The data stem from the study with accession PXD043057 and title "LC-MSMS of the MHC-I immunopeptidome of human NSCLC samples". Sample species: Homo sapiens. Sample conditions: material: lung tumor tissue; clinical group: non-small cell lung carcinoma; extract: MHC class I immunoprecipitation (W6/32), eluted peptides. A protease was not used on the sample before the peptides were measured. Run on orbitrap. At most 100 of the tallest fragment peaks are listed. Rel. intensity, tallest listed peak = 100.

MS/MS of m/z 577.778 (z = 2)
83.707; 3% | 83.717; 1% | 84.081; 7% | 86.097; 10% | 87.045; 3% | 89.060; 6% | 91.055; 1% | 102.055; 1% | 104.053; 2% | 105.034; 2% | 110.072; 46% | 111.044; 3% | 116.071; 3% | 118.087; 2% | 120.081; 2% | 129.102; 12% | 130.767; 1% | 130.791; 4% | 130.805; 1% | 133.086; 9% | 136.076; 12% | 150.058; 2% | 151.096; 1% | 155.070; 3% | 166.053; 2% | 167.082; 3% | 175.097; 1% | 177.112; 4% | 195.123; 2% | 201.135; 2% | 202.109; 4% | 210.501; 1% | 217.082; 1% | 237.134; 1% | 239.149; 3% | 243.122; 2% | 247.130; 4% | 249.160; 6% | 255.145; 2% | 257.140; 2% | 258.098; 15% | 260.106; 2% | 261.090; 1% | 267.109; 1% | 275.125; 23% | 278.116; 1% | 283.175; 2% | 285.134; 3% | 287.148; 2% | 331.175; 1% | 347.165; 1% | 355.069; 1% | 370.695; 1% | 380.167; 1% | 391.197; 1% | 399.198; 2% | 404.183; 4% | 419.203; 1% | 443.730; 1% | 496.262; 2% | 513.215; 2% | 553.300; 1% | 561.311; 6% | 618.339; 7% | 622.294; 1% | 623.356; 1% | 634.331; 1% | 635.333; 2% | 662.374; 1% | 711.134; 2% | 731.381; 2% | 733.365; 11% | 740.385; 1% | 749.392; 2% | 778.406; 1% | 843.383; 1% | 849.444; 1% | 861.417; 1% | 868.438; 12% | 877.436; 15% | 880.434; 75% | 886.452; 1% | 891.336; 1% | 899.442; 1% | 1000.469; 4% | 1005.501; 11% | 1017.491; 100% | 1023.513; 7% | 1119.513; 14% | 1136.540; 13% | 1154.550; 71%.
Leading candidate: HHFDRIAQM (very high)
PTMs: none | Formula: C50H75N17O13S | Calculated mass: 1153.5451 Da | Intensity explained: 65% | Backbone bonds with an ion: 7 of 8 | Taxon: Homo sapiens | Order not shown by the fragments: I6-A7
Ions assigned:
* 86.097 = imm L/I
* 104.053 = imm M
* 110.072 = imm H
* 120.081 = imm F
* 150.058 = y1
* 247.130 = a2
* 257.140 = int. HF-CO
* 260.106 = b4-H2O++
* 261.090 = y2-NH3
* 275.125 = b2
* 278.116 = y2
* 285.134 = int. HF
* 347.165 = b5++
* 404.183 = b3-H2O
* 419.203 = int. FDR
* 618.339 = y5
* 733.365 = y6
* 849.444 = a7
* 877.436 = b7
* 880.434 = y7
* 1000.469 = y8-NH3
* 1005.501 = b8
* 1017.491 = y8
* 1154.550 = parent